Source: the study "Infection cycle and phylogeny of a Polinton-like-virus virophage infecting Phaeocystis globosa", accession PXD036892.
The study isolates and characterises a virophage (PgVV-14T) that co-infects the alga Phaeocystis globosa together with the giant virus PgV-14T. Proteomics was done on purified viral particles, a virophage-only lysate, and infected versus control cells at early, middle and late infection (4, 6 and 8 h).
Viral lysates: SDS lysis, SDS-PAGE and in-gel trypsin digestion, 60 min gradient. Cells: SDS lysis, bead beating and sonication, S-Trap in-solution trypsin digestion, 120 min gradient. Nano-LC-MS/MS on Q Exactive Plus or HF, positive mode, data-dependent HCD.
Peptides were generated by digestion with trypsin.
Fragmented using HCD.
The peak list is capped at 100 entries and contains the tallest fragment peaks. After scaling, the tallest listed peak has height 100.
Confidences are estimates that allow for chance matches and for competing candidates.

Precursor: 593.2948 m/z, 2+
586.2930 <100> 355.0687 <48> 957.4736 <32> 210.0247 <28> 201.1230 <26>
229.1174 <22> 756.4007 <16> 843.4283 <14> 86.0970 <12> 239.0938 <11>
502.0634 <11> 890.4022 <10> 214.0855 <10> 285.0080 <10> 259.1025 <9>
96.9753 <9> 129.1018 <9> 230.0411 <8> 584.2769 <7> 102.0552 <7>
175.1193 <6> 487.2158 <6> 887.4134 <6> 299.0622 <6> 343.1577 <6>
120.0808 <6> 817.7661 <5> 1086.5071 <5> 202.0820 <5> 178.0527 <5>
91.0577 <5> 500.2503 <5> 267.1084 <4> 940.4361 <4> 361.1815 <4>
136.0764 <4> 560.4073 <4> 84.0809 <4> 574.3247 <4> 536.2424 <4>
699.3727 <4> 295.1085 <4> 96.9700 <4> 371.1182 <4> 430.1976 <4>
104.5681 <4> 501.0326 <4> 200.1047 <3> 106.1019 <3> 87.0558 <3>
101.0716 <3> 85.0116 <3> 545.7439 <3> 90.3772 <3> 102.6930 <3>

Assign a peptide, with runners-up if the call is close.
VENSGIPQGER
Est. probability: 99%

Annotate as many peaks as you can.
586.29: y5+ | 957.47: y9+ | 201.12: a2+ | 229.12: b2+ | 756.40: y7+ | 843.43: y8+ | 86.10: L/I immonium | 259.10: int. NSG | 102.06: E immonium | 175.12: y1+ | 487.22: b5+ | 343.16: b3+ | 1086.51: y10+ | 202.08: int. NS | 940.44: y9-NH3+ | 361.18: y3+ | 699.37: y6+ | 430.20: b4+ | 87.06: N immonium | 101.07: Q immonium